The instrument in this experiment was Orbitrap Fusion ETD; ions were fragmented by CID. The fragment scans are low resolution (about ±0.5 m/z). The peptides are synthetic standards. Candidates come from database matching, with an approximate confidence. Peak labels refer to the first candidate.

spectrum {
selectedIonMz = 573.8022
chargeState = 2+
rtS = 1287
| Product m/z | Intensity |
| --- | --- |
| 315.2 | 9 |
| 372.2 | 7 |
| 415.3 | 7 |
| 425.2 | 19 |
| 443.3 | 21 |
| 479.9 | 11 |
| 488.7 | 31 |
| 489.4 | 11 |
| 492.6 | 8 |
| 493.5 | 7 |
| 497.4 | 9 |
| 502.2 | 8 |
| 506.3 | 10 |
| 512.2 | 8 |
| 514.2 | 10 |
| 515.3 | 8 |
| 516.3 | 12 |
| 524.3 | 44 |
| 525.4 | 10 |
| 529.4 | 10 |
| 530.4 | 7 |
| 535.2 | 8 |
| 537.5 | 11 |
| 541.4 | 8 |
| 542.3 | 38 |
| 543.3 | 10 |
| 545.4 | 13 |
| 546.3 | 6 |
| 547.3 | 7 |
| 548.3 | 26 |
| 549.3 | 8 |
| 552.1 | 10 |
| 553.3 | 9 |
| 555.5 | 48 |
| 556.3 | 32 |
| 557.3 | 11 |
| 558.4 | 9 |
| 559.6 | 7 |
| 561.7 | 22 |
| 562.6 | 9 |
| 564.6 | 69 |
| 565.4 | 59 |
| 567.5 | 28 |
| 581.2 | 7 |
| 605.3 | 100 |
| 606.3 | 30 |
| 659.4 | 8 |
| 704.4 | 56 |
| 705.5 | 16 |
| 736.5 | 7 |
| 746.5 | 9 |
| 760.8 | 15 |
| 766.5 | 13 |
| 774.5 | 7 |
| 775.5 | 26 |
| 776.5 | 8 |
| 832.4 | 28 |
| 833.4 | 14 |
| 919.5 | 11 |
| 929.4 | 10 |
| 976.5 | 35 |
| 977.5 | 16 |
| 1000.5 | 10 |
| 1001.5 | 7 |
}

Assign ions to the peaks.
ion	m/z
b4	315.2
b5	372.2
a6	415.3
b6-H2O	425.2
b6	443.3
y11++	488.7
y12++ or b7-H2O	524.3
b7	542.3
b7 isotope	543.3
y5	548.3
y5 isotope	549.3
precursor-H2O++	564.6
b8-H2O	581.2
y6	605.3
y6 isotope	606.3
y7	704.4
y7 isotope	705.5
y8	775.5
y8 isotope	776.5
y9	832.4
y9 isotope	833.4
y10	919.5
b11	929.4
y11	976.5
y11 isotope	977.5
b12	1000.5
b12 isotope	1001.5

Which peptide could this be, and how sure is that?
VAGSGAVGGC[Carbamidomethyl]LAK (confidence 99%)